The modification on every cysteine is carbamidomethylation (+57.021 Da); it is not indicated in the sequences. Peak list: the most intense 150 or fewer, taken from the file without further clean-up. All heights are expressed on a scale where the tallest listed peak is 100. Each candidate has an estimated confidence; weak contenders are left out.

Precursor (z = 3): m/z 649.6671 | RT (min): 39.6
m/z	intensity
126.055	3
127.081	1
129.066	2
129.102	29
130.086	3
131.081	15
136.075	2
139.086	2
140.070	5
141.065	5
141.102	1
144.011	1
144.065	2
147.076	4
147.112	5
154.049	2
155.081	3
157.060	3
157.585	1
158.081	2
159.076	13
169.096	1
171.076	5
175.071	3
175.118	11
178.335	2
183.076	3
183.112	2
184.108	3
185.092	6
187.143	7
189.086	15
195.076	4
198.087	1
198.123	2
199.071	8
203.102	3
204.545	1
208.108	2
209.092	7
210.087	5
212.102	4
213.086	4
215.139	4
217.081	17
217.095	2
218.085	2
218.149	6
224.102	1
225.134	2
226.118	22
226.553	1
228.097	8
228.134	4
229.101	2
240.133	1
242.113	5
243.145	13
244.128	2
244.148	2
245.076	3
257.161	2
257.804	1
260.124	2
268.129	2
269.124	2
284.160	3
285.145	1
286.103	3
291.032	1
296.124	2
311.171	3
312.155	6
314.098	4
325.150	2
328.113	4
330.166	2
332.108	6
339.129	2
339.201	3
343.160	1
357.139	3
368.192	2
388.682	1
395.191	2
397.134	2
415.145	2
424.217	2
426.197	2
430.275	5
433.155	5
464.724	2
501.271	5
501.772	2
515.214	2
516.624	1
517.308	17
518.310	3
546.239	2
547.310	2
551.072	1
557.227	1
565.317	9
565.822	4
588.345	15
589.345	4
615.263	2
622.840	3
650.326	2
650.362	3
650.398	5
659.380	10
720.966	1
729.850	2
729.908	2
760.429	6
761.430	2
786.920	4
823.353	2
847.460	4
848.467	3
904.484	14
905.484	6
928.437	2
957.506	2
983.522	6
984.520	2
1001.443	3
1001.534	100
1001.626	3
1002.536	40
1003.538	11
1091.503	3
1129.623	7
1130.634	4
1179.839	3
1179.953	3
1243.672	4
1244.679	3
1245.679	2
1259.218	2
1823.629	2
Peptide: ASSEDTLNKPGSTAASGVVR
Est. probability: 0.99
PTMs: none | Elemental formula: C79H135N25O32 | Calculated monoisotopic mass: 1945.9705 Da | Mass error: +4.6 ppm | Share of listed intensity explained: 70% | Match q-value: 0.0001
Peak identities: y_11 (1001.534), y_11 iso1 (1002.536), TAA-H2O internal (226.118), SE internal (217.081), y_5 (517.308), y_6 (588.345), ST internal (189.086), a_2 (131.081), y_10 (904.484), b_2 (159.076), NK internal (243.145), y_1 (175.118), y_11 iso2 (1003.538), y_7 (659.380), y_12^2 (565.317), SE-H2O internal (199.071), b_3-H2O (228.097), TL-CO internal (187.143), y_12 (1129.623), y_10 iso1 (905.484), SED internal (332.108), DTL-H2O internal (312.155), y_11-H2O (983.522), y_8 (760.429), b_2-H2O (141.065), SEDT internal (433.155), y_11^2 (501.271), ST-H2O internal (171.076), PGS internal (242.113), y_4 (430.275), y_9 (847.460), TL internal (215.139), y_12 iso1 (1130.634), LN internal (228.134), SED-H2O internal (314.098), y_6 iso1 (589.345), y_16^2 (786.920), y_12^2 iso1 (565.822), SS-CO internal (147.076), y_13 (1243.672), SS-H2O internal (157.060), ED internal (245.076), y_5 iso1 (518.310), PG internal (155.081), y_13 iso1 (1244.679), SS internal (175.071), b_4-H2O (357.139), y_9 iso1 (848.467), y_11^2 iso1 (501.772), TAA internal (244.128), b_9-H2O (928.437), SE internal iso1 (218.085), y_2-NH3 (257.161), b_9-H2O^2 (464.724), y_13 iso2 (1245.679), DTL internal (330.166), b_3-H2O iso1 (229.101), y_8 iso1 (761.430), NK internal iso1 (244.148), STA internal (260.124), y_11-H2O iso1 (984.520), PGS-H2O internal (224.102), PGST internal (343.160)

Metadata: The biological source of the sample is Homo sapiens. Sample conditions: strain: OCI-AML5; material: cells. The enzyme used for digestion was trypsin. Acquired on Q Exactive HF with HCD.